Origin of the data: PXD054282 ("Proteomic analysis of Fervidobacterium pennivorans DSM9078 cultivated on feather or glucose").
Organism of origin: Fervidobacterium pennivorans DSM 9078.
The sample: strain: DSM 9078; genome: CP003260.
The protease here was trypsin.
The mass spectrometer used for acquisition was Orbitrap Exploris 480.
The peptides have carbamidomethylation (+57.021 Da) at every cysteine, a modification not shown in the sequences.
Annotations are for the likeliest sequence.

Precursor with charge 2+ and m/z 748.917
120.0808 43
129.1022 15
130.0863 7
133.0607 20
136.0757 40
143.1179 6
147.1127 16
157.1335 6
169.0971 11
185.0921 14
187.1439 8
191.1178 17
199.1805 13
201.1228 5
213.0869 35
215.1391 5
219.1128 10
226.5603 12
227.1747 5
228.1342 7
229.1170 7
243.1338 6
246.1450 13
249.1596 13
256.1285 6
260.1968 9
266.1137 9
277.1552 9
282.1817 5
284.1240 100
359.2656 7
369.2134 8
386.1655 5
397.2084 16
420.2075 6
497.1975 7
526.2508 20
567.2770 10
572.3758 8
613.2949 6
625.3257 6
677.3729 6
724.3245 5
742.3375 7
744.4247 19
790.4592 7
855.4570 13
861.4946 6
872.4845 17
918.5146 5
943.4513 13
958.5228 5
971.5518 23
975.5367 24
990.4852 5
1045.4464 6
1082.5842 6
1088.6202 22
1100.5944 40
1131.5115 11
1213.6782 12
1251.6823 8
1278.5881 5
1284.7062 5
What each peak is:
y1	133.0607
y2	246.1450
b3	228.1342
b7	677.3729
b8	790.4592
b9	861.4946
b10	975.5367
b11	1088.6202
b12	1251.6823
y2-17	229.1170
a2	143.1179
imm(Y)	136.0757
Proposed peptide: GLGALQHLANIYLN, 0.99
PTMs: none
Chemical formula: C68H109N19O19
Calculated monoisotopic mass: 1495.8147 Da
Intensity explained: 20%
Protein match: RNA-binding protein KhpB (khpB, H9UCU2)
Residues: 109-122
Taxon: Fervidobacterium pennivorans
Neutral mass: 1495.819 Da
Cleavage: one end was not made by the enzyme